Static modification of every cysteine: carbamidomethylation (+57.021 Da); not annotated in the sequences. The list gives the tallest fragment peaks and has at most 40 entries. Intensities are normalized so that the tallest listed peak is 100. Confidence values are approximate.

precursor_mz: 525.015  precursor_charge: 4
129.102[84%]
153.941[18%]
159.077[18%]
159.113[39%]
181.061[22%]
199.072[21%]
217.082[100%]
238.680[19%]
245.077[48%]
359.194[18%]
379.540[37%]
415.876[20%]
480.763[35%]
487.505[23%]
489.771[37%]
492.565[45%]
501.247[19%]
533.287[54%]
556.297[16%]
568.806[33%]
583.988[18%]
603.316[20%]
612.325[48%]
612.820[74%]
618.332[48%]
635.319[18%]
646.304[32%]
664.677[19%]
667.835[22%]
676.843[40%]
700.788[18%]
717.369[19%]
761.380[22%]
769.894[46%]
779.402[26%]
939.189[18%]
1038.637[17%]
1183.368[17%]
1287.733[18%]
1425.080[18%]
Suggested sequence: DESVKSVESASAKSRTSNKS (99%)
PTMs: none
Calculated monoisotopic mass: 2096.0346 Da
Matched intensity: 55%
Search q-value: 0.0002
Assigned peaks:
159.08  int(SA)
217.08  a2+
245.08  b2+
379.54  y11+++
480.76  y9-H2O++
489.77  y9++
533.29  y10++
556.30  y16+++
568.81  y11++
603.32  y12-H2O++
612.33  y12++
618.33  y18+++
646.30  b6+
664.68  b19+++
667.84  y13-H2O++
676.84  y13++
717.37  y14-H2O++
769.89  y15++
779.40  y7+

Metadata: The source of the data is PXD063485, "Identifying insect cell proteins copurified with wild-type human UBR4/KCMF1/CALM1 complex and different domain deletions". Species of origin: Trichoplusia ni. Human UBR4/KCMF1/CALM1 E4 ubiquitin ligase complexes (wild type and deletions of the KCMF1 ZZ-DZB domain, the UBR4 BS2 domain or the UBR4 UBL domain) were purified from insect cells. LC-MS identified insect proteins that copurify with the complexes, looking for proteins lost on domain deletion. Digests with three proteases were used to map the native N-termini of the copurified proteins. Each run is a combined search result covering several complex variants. Proteins were subjected to digestion with Asp-N. Precursors were fragmented using HCD; instrument: Orbitrap Exploris 480.